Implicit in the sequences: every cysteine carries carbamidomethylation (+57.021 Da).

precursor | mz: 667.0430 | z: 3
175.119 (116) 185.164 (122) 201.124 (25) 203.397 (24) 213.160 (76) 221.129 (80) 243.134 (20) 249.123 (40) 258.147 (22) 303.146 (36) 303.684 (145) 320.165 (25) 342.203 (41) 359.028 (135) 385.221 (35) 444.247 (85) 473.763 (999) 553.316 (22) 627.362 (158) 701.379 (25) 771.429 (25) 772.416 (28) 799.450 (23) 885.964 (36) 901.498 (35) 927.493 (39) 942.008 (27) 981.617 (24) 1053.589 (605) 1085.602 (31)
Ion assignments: 175.119 [y1] | 185.164 [a2] | 213.160 [b2] | 243.134 [internal-LE] | 342.203 [b3] | 385.221 [internal-IDR] | 473.763 [y8++] | 627.362 [y6] | 942.008 [y16-NH3++] | 1053.589 [b9]
Shortlist:
  VLEVIDRLDYRPNAVAR (confidence 0.90)
PTMs: none | Precursor mass error: +3.1 ppm | Matched intensity: 71% | Cleavages seen: 5 of 16 | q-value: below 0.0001 | Stretches of unproven order: V1-L2, V4-D9, Y10-R11, P12-A16

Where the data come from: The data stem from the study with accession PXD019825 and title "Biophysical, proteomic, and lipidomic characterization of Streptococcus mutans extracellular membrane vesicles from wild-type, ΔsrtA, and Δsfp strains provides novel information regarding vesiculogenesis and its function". The biological source of the sample is Streptococcus mutans serotype C. The digest was prepared with trypsin. Measurements were performed with Q Exactive HF as the instrument.